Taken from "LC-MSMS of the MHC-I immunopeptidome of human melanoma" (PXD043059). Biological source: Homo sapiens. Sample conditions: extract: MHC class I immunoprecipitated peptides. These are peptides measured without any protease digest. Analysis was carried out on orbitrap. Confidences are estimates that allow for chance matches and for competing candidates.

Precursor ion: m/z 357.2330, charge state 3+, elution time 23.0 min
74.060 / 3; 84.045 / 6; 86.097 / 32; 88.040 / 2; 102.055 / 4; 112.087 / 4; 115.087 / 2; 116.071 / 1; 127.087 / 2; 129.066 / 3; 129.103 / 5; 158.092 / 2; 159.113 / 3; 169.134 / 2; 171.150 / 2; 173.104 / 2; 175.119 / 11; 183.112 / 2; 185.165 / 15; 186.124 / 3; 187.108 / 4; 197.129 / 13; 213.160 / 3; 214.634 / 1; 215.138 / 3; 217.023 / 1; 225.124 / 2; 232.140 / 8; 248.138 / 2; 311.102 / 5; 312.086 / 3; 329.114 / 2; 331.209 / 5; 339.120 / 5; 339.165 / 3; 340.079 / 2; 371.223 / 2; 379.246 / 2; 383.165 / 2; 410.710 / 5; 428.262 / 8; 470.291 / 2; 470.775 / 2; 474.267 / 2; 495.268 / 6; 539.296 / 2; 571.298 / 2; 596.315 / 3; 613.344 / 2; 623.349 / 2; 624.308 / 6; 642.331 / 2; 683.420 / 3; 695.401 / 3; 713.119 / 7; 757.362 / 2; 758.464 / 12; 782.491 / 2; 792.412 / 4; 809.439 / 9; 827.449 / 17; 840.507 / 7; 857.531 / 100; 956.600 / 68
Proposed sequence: LVVKRAVER
Confidence: 95%
Mods: none | Chemical formula: C47H88N16O12 | Calculated mass: 1068.6768 Da | Intensity explained: 61% | Observed mass: 1068.677 Da
Fragment matches: 84.045 is E-18 immonium, 86.097 is L/I immonium, 102.055 is E immonium, 112.087 is R-17 immonium, 158.092 is y1-17, 175.119 is y1, 185.165 is a2, 213.160 is b2, 371.223 is y6-17^2, 470.291 is y8-17^2, 474.267 is y4, 613.344 is y5-17, 758.464 is y6, 840.507 is y7-17, 857.531 is y7, 956.600 is y8